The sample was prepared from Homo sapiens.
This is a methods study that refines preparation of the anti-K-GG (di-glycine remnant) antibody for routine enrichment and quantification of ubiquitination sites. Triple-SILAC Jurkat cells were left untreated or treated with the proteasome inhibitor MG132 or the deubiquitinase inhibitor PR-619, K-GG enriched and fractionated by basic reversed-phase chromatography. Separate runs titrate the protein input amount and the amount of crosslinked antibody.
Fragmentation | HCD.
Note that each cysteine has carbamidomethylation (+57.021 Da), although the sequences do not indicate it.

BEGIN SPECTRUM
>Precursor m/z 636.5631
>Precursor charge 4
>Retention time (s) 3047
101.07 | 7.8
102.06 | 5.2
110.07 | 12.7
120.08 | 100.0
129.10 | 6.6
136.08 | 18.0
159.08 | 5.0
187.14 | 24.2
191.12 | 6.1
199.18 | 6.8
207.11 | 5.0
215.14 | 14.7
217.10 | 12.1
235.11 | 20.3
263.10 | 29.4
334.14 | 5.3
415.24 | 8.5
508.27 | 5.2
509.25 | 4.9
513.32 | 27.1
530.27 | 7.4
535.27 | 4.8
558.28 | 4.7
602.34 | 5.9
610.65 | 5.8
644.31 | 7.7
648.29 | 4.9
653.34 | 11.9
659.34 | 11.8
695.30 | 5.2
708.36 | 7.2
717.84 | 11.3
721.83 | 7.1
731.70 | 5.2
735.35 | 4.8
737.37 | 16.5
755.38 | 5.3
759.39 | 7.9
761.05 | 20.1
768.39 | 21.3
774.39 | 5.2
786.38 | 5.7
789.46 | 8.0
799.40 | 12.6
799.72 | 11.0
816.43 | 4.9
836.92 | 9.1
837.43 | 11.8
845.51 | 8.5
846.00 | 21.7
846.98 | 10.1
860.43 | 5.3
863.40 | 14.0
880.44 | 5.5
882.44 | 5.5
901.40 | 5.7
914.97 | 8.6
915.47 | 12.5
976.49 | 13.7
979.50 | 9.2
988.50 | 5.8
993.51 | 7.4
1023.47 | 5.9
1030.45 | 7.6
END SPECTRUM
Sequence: FDASFFGVHPKQ(+0.98)AHTMDPQLRL (confidence 0.45); FDASFFGVHPKQAHTMDPQ(+0.98)LRL (confidence 0.40)
The doubt is over which residue is modified.
Protein's organism: Homo sapiens
Matched peaks (top candidate):
y13++: 768.39
y14++: 836.92
y14+++: 558.28
y16++: 914.97
y17++: 988.50
y17+++: 659.34
y18+++: 708.36
y19+++: 737.37
y20+++: 761.05
y21+++: 799.40
b2: 263.10
b3: 334.14
y13-H2O++: 759.39
y17-H2O++: 979.50
a2: 235.11
internal AS: 159.08
immonium H: 110.07
immonium F: 120.08
y16++ iso1: 915.47